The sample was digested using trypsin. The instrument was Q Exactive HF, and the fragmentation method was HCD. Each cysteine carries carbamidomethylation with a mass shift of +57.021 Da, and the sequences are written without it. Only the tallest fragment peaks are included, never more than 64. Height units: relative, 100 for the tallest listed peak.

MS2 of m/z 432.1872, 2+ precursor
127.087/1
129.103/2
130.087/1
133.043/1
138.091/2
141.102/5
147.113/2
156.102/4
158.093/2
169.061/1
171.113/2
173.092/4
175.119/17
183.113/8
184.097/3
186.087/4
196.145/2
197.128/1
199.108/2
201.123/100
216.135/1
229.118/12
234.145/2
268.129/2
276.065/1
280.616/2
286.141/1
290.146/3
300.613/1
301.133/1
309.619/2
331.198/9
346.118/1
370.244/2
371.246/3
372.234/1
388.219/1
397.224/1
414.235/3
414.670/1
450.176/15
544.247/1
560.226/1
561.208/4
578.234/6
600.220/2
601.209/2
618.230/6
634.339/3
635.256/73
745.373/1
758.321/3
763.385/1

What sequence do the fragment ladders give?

The precursor ion at m/z 432.1872 carries charge 2+, so its neutral mass is 862.360 Da.

From a start of water plus a proton (19.018), the y ions read from the C-terminal end:
y1 175.119: +156.101 = R
y2 290.146: +115.027 = D
y3 450.176: +160.030 = C(+57.02)
y4 578.234: +128.058 = Q
y5 635.256: +57.022 = G
Delta mass, final y ion to intact peptide (MH+): 228.11 = tentatively D + L/I, or E + V, or M + P, order unknown

The b-ion series, read from the N-terminus, with a start of 1.007 (one proton):
b2 229.118: +228.111 = tentatively D + L/I, or E + V, or M + P, order unknown
b3 286.141: +57.023 = G

Result: <228.111>GQCDR, incomplete where a mass is shown.

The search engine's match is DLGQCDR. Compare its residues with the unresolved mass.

228.111 = DL (calculated 228.111)
The whole peptide comes to 862.360 Da, against 862.360 measured.

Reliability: 99%
Interpreted peaks: 133.043 is imm(C(cam)), 158.093 is y1-NH3, 171.113 is LG internal, 175.119 is y1, 186.087 is GQ internal, 201.123 is a2, 229.118 is b2, 268.129 is b3-H2O, 276.065 is CD internal, 280.616 is y4-H2O 2+, 286.141 is b3, 290.146 is y2, 309.619 is y5-NH3 2+, 346.118 is GQC internal, 450.176 is y3, 560.226 is y4-H2O, 561.208 is y4-NH3, 578.234 is y4, 618.230 is y5-NH3, 635.256 is y5